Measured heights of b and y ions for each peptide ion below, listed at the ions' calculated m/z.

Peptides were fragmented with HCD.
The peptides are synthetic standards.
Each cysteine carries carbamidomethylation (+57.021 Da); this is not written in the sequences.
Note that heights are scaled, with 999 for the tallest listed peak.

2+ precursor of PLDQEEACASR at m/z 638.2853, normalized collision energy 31
  175.119=135 [y1]
  211.144=331 [b2]
  262.151=56 [y2]
  326.171=350 [b3]
  333.188=87 [y3]
  454.230=96 [b4]
  493.219=96 [y4]
  583.272=85 [b5]
  693.298=330 [y6]
  712.315=70 [b6]
  783.352=53 [b7]
  822.341=370 [y7]
  950.400=269 [y8]
  1065.427=999 [y9]
  1178.511=295 [y10]

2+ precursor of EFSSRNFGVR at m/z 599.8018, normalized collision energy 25
  175.119=458 [y1]
  277.118=66 [b2]
  331.209=63 [y3]
  364.150=39 [b3]
  418.230=40 [y7^2+]
  478.277=49 [y4]
  512.746=34 [b9^2+]
  535.281=999 [y9^2+]
  592.320=94 [y5]
  607.283=70 [b5]
  868.395=41 [b7]
  922.485=46 [y8]
  925.416=43 [b8]
  1024.485=282 [b9]

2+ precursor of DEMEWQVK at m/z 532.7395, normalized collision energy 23
  147.113=141 [y1]
  245.077=861 [b2]
  246.181=105 [y2]
  374.240=98 [y3]
  376.117=133 [b3]
  410.705=260 [y6^2+]
  475.226=17 [y7^2+]
  505.160=126 [b4]
  560.319=411 [y4]
  689.362=550 [y5]
  691.239=31 [b5]
  819.298=31 [b6]
  820.402=999 [y6]
  918.366=58 [b7]
  949.445=3 [y7]

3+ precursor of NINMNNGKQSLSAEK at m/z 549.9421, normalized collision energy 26
  147.113=13 [y1]
  228.134=91 [b2]
  274.158=1 [y5^2+]
  276.155=8 [y2]
  342.177=12 [b3]
  347.193=8 [y3]
  381.703=2 [y7^2+]
  434.225=27 [y4]
  445.751=2 [y8^2+]
  473.218=3 [b4]
  474.261=7 [y9^2+]
  531.283=14 [y10^2+]
  547.309=10 [y5]
  551.259=1 [b10^2+]
  588.304=58 [y11^2+]
  634.341=25 [y6]
  653.825=116 [y12^2+]
  701.304=1 [b6]
  710.846=999 [y13^2+]
  751.357=1 [b14^2+]
  762.399=25 [y7]
  767.388=41 [y14^2+]
  890.494=3 [y8]
  947.516=9 [y9]
  1061.559=7 [y10]
  1175.601=8 [y11]

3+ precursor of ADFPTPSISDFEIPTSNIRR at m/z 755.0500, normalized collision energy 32
  175.119=83 [y1]
  187.071=61 [b2]
  334.140=30 [b3]
  422.243=44 [y7^2+]
  478.785=36 [y8^2+]
  616.841=229 [y10^2+]
  674.354=65 [y11^2+]
  717.870=187 [y12^2+]
  774.412=106 [y13^2+]
  817.928=166 [y14^2+]
  843.480=34 [y7]
  866.455=999 [y15^2+]
  916.979=159 [y16^2+]
  965.505=591 [y17^2+]

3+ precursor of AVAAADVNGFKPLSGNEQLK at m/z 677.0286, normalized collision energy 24
  147.113=29 [y1]
  171.113=291 [b2]
  242.150=126 [b3]
  313.187=70 [b4]
  384.224=17 [b5]
  493.269=41 [y9^2+]
  557.317=13 [y10^2+]
  659.362=52 [y12^2+]
  671.362=86 [b14^2+]
  716.383=81 [y13^2+]
  765.917=95 [y14^2+]
  775.394=37 [y7]
  823.431=166 [y15^2+]
  858.949=365 [y16^2+]
  894.468=337 [y17^2+]
  929.987=999 [y18^2+]
  985.531=88 [y9]

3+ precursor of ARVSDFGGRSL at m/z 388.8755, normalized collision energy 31
  132.102=26 [y1]
  219.134=42 [y2]
  228.146=104 [b2]
  327.214=48 [b3]
  375.235=16 [y3]
  376.190=155 [y7^2+]
  414.246=79 [b4]
  432.257=299 [y4]
  489.278=999 [y5]
  529.273=934 [b5]
  636.346=97 [y6]
  733.363=11 [b7]

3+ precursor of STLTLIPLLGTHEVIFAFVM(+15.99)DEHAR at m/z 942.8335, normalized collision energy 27
  175.119=27 [y1]
  189.087=10 [b2]
  246.156=7 [y2]
  403.219=41 [b4]
  512.258=13 [y4]
  516.303=82 [b5]
  619.785=12 [y10^2+]
  629.387=43 [b6]
  909.436=9 [y15^2+]
  937.946=45 [y16^2+]
  994.488=29 [y17^2+]
  1020.457=29 [y8]
  1091.494=14 [y9]
  1099.557=999 [y19^2+]
  1156.099=197 [y20^2+]
  1212.641=79 [y21^2+]
  1238.562=35 [y10]
  1263.165=97 [y22^2+]

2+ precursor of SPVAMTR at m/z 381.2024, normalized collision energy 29
  175.119=141 [y1]
  185.092=280 [b2]
  337.686=346 [y6^2+]
  407.207=201 [y3]
  478.244=999 [y4]
  577.313=862 [y5]
  674.365=44 [y6]

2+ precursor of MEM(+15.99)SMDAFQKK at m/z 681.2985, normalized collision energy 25
  147.113=143 [y1]
  261.090=450 [b2]
  275.208=110 [y2]
  403.266=110 [y3]
  408.126=116 [b3]
  550.335=110 [y4]
  551.257=999 [y9^2+]
  615.778=374 [y10^2+]
  621.372=312 [y5]
  626.198=33 [b5]
  736.399=267 [y6]
  741.225=183 [b6]
  812.262=35 [b7]
  867.439=139 [y7]
  954.471=416 [y8]
  959.331=50 [b8]
  1087.389=42 [b9]
  1101.507=310 [y9]